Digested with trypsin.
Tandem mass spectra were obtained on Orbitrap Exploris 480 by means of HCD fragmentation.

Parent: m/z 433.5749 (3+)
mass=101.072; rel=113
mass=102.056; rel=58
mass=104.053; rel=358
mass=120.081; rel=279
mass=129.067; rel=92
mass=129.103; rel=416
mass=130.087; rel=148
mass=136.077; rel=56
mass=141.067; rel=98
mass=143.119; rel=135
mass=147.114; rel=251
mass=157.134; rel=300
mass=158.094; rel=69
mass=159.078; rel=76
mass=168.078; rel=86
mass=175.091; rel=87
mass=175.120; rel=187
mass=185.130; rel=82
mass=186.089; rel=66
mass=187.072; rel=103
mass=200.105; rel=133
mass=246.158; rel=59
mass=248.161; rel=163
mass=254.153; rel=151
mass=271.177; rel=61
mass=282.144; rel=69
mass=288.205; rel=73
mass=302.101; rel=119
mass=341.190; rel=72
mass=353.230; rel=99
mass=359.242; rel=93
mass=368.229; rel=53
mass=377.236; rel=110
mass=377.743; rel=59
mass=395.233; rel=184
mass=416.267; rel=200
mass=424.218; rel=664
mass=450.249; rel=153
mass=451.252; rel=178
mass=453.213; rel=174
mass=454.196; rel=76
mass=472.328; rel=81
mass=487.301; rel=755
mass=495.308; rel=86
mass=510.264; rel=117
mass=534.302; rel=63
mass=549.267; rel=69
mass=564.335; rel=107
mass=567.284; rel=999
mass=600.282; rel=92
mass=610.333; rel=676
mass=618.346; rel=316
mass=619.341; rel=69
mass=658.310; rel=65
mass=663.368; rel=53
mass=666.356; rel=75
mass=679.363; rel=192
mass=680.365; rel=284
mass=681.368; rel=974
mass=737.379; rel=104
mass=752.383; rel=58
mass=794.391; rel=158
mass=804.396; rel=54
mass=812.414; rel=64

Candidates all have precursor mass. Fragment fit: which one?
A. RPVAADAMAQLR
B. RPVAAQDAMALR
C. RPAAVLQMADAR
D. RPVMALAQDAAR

Which one? A, RPVAADAMAQLR.

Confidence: near certain
Peak identities: 681.368 is b7+, 487.301 is y4+, 610.333 is b6+, 104.053 is imm M, 618.346 is y5+, 416.267 is y3+, 175.120 is y1+, 248.161 is b5++, 101.072 is imm Q, 353.230 is b3+, 495.308 is b5+, 288.205 is y2+, 341.190 is b7++, 158.094 is y1-NH3+, 812.414 is b8+, 271.177 is y2-NH3+, 663.368 is b7-H2O+